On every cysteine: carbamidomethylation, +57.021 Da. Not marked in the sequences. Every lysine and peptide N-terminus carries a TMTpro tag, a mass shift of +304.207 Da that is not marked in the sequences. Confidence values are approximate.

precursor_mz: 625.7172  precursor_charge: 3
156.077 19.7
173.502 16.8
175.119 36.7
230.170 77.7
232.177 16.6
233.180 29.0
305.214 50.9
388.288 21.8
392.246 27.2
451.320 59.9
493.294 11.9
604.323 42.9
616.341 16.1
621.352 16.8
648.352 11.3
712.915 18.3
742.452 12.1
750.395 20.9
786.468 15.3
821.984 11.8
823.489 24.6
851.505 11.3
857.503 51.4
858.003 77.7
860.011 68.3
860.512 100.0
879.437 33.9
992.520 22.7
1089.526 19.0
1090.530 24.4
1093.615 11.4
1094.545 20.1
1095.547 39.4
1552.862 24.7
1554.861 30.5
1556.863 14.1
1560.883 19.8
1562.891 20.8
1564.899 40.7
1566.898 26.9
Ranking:
- STAGEEIKK, very high
PTMs: only the fixed ones
Elemental formula: C64[13C]21H146N14[15N]6O25
Theoretical neutral mass: 1874.1295 Da
Intensity explained: 23%
Precursor neutral mass: 1874.130 Da
Peak assignments: tag ion (305.214); b1 (392.246); y1 (451.320); b2 (493.294); b4 (621.352); b8++ (712.915); y8++ (742.452); b5 (750.395); b6 (879.437); b7 (992.520)

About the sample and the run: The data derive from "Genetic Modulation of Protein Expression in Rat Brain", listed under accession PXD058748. In terms of species, the sample is from Rattus norvegicus. The sample was digested using trypsin. Mass spectrometer Orbitrap Fusion, fragmentation HCD.